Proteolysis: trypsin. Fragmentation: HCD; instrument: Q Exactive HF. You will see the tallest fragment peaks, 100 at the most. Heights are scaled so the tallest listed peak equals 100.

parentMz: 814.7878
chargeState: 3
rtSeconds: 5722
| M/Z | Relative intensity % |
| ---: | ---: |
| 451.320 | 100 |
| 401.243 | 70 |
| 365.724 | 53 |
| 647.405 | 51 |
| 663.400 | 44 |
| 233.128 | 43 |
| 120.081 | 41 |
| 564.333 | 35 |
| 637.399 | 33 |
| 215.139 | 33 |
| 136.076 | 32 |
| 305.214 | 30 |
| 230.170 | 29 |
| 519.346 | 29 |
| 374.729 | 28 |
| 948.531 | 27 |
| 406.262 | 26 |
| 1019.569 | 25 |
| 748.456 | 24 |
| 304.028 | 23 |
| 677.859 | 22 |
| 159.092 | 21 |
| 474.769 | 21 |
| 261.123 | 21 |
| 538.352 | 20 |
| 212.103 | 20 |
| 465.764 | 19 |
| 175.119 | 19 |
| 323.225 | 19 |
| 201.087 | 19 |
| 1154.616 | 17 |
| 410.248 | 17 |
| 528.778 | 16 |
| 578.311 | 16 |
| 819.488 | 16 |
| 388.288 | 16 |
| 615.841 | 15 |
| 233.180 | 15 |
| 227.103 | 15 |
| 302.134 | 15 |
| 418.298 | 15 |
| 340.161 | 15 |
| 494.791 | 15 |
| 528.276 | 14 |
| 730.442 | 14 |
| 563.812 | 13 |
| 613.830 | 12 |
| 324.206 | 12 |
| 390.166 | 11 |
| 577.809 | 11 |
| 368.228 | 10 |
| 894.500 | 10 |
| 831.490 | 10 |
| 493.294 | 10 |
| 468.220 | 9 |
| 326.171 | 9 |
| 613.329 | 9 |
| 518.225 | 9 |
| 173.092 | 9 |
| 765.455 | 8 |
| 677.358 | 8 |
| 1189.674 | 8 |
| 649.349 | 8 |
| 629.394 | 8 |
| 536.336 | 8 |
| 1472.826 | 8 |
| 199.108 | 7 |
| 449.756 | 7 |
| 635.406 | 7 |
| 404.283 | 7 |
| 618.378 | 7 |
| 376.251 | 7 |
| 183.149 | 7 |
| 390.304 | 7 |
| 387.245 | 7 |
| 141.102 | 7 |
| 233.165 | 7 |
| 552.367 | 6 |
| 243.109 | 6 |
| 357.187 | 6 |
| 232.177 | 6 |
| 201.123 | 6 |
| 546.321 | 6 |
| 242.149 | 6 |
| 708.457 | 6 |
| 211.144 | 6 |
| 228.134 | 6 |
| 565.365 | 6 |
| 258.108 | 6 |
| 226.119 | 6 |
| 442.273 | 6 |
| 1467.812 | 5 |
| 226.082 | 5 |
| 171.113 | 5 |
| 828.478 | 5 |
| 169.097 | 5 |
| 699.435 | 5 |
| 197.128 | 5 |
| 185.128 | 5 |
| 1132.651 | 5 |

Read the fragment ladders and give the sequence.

A neutral mass of 2441.342 Da follows from the precursor at m/z 814.7878 with charge 3+.

Reading from the C-terminal end, the y series starts at water plus a proton (19.018):
y1 451.320: +432.302 = K(+304.21)
y2 637.399: +186.079 = W
y3 765.455: +128.056 = Q
y4 894.500: +129.045 = E
y6 1154.616: +260.116 = possibly L/I + M(+15.99), or P + Y (order not shown)
MH+ exceeds the last y ion by 1287.73, corresponding to an unassigned stretch

b series from the N-terminal end, starting value H+ (1.007):
b1 406.262: +405.255 = T with the terminal +304.21
b2 519.346: +113.084 = L/I
b3 647.405: +128.059 = Q
b4 748.456: +101.051 = T
b5 819.488: +71.032 = A
b6 948.531: +129.043 = E
b7 1019.569: +71.038 = A
b8 1132.651: +113.082 = L/I
b9 1189.674: +57.023 = G

Across the two ladders, b 1189.674 to the complement of y 1154.616: 99.07 = V

So far the sequence reads [TMTpro]-TLQTAEALGV[260.116 Da]EQWK[TMTpro], with masses in place of the unread parts. L is written for L/I.

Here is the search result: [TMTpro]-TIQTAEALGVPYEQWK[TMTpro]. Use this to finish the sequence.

260.116 Da is PY, whose residues add up to 260.116.
Calculated mass 2441.345 Da; observed 2441.342 Da.

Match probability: 0.99
Assigned peaks: 451.320 y1, 637.399 y2, 765.455 y3, 894.500 y4, 1154.616 y6, 577.809 y6^2+, 406.262 b1, 519.346 b2, 647.405 b3, 748.456 b4, 819.488 b5, 948.531 b6, 1019.569 b7, 1132.651 b8, 1189.674 b9, 629.394 b3-H2O, 730.442 b4-H2O, 242.149 internal-ALG, 302.134 internal-TAE, 390.166 internal-PYE, 518.225 internal-PYEQ, 136.076 imm. Y, 159.092 imm. W, 305.214 whole tag